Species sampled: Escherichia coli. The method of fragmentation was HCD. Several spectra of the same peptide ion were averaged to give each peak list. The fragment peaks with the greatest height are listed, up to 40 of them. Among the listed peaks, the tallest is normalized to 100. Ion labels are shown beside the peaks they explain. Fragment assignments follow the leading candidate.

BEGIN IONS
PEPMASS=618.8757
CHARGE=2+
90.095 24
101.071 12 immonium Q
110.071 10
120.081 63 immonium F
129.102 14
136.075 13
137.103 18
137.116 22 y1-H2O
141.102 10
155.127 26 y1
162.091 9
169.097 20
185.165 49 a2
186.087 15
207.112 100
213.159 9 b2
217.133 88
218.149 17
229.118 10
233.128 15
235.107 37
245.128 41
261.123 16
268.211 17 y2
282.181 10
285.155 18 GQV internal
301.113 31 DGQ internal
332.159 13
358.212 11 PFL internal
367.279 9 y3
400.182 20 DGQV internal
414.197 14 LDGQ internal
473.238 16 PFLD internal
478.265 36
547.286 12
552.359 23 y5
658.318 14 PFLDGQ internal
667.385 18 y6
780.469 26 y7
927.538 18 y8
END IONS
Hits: {"LVPFLDGQVIK[+8.0142]": "99%"}
Monoisotopic mass: 1235.7369 Da | Matched intensity: 44% | Bond coverage: 8 of 10 | From protein: Ribosome maturation factor RimM (rimM, P0A7X6) | Residues: 155-165 | Organism: Escherichia coli